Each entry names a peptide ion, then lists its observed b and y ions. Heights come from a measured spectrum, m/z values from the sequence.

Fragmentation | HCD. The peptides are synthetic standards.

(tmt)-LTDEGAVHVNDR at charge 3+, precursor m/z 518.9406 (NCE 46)
175.1190 70 y1
290.1459 7 y2
320.6617 24 y5 2+
343.2543 31 b1
404.1888 32 y3
444.3019 15 b2
503.2572 70 y4
559.3289 100 b3
640.3162 37 y5
688.3715 36 b4
739.3846 7 y6
745.3929 78 b5
810.4217 2 y7
816.4301 38 b6
867.4431 3 y8
915.4985 6 b7
996.4857 1 y9
1212.5603 1 y11

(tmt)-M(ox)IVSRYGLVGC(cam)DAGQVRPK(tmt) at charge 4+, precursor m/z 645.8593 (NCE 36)
376.2757 10 y1
473.3285 43 y2
492.8112 100 y7 2+
550.3247 5 y8 2+
589.3581 5 b3
658.8508 43 y10 2+
697.7159 5 y17 3+
708.3849 19 y11 2+
735.4106 14 y18 3+
764.9270 5 y12 2+
793.4377 10 y13 2+
798.9074 19 b12 2+
874.9694 10 y14 2+
926.9660 5 b15 2+
1102.6122 5 y18 2+

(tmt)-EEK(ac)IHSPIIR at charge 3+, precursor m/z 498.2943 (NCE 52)
175.1190 77 y1
288.2030 17 y2
359.2128 63 b1
401.2871 11 y3
454.7556 2 b5 2+
488.2554 100 b2
498.2716 2 b6 2+
498.3398 52 y4
585.3719 28 y5
658.3609 81 b3
722.4308 9 y6
771.4450 12 b4

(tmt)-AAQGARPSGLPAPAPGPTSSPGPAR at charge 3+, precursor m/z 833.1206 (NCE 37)
175.1190 50 y1
301.2073 30 b1
343.2088 10 y3
372.2444 15 b2
392.7350 20 b6 2+
400.2303 5 y4
435.2274 15 y9 2+
497.2831 45 y5
500.3030 15 b3
512.2645 65 y11 2+
513.2881 20 b9 2+
569.8301 40 b10 2+
584.3151 15 y6
618.3565 30 b11 2+
628.3616 15 b5
653.8751 80 b12 2+
671.3471 20 y7
702.4015 30 b13 2+
737.9200 75 b14 2+
772.3948 10 y8
814.9572 20 b16 2+
869.4476 20 y9
914.0074 5 b18 2+
926.4690 35 y10
935.5001 10 y20 2+
957.5234 10 b19 2+
999.5294 15 y22 2+
1001.0394 10 b20 2+
1023.5218 100 y11
1063.5587 10 y23 2+
1094.5588 20 y12
1099.0773 25 y24 2+
1138.6531 20 b10
1162.1215 15 b24 2+
1191.6117 55 y13
1262.6488 15 y14
1306.7429 25 b12
1359.7015 40 y15
1474.8328 15 b14
1713.8918 10 y19

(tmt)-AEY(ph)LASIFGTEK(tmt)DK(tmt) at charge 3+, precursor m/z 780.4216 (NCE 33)
301.2073 30 b1
376.2757 100 y1
424.7839 32 y3 2+
430.2499 22 b2
489.3052 13 y4 2+
491.3027 13 y2
539.8290 14 y5 2+
568.3398 33 y6 2+
641.8740 55 y7 2+
673.2796 12 b3
698.4160 17 y8 2+
741.9321 26 y9 2+
777.4506 14 y10 2+
786.3636 13 b4
833.9926 12 y11 2+
848.5605 9 y3
857.4008 15 b5
924.9811 12 b12 2+
944.4328 13 b6
955.5074 12 y12 2+
977.6031 4 y4
982.4946 49 b13 2+
1020.0287 12 y13 2+
1057.5168 5 b7
1135.6724 11 y6
1204.5852 7 b8
1282.7407 7 y7

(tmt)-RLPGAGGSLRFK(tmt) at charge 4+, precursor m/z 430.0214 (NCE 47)
193.6393 100 b1 2+
250.1813 2 b2 2+
327.2184 15 b4 2+
362.7370 8 b5 2+
376.2757 95 y1
386.2713 33 b1
391.2477 23 b6 2+
396.7683 2 y4 2+
398.9138 6 b10 3+
419.7585 52 b7 2+
440.2843 6 y5 2+
463.2745 34 b8 2+
468.7950 4 y6 2+
497.3058 24 y7 2+
499.3554 3 b2
519.8165 9 b9 2+
523.3442 80 y2
532.8243 9 y8 2+
561.3351 25 y9 2+
609.8615 12 y10 2+
666.4035 4 y11 2+
679.4453 6 y3
724.4667 3 b5
781.4882 4 b6
838.5096 13 b7
925.5417 7 b8

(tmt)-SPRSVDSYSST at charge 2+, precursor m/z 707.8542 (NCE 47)
120.0655 22 y1
207.0975 11 y2
317.2022 47 b1
378.7319 4 b5 2+
436.2454 100 b6 2+
479.7614 15 b7 2+
561.2931 5 b8 2+
570.3561 6 b3
604.8091 3 b9 2+
648.3251 1 b10 2+
756.4565 5 b5
871.4835 35 b6
958.5155 6 b7
1098.5062 3 y10

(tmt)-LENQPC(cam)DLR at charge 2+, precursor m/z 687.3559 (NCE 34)
175.1190 12 y1
288.2030 100 y2
343.2543 8 b1
472.2969 6 b2
586.3398 3 b3
660.3134 3 y5
714.3984 9 b4
902.4149 2 y7
1031.4575 2 y8
1086.5087 10 b7

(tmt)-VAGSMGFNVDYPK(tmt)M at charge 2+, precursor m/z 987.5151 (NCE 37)
329.2386 46 b1
400.2757 27 b2
457.2972 17 b3
507.3162 8 y2
544.3292 31 b4
604.3690 100 y3
675.3697 16 b5
732.3912 23 b6
767.4323 67 y4
879.4596 13 b7
882.4592 14 y5
912.9896 5 b13 2+
981.5276 5 y6
993.5025 22 b8
1092.5709 7 b9
1095.5706 5 y7
1207.5979 42 b10
1242.6390 1 y8
1299.6605 4 y9
1370.6613 8 b11
1430.7009 2 y10
1574.7544 2 y12
1645.7916 3 y13

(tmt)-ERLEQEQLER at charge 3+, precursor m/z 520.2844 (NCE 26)
175.1190 48 y1
258.1606 5 b2 2+
304.1616 3 y2
379.2239 16 b4 2+
417.2456 6 y3
443.2532 4 b5 2+
507.7745 17 b6 2+
545.3042 15 y4
571.8038 15 b7 2+
600.8202 2 y9 2+
628.3458 23 b8 2+
674.3468 9 y5
692.8671 100 b9 2+
802.4053 10 y6
931.4479 2 y7

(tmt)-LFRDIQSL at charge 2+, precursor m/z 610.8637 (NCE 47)
132.1019 43 y1
219.1339 24 y2
343.2543 98 b1
381.2290 100 b4 2+
437.7710 9 b5 2+
490.3227 59 b2
501.8003 9 b6 2+
646.4238 4 b3
731.4046 7 y6
761.4507 11 b4
874.5348 4 b5
878.4730 11 y7

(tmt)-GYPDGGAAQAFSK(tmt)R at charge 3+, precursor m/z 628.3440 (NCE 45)
175.1190 61 y1
287.1917 100 b1
310.2081 2 y3 2+
383.7423 4 y4 2+
450.2550 100 b2
518.8087 3 y7 2+
532.3768 5 y2
554.3273 3 y8 2+
611.3487 29 y10 2+
619.4089 8 y3
662.3347 46 b4
668.8622 3 y11 2+
717.3885 11 y12 2+
719.3562 11 b5
766.4773 11 y4
776.3776 72 b6
837.5144 19 y5
847.4147 40 b7
918.4518 16 b8
965.5730 9 y6
1036.6101 14 y7
1046.5105 9 b9
1107.6472 4 y8
1117.5476 3 b10
1221.6902 15 y10
1336.7170 9 y11
1433.7699 4 y12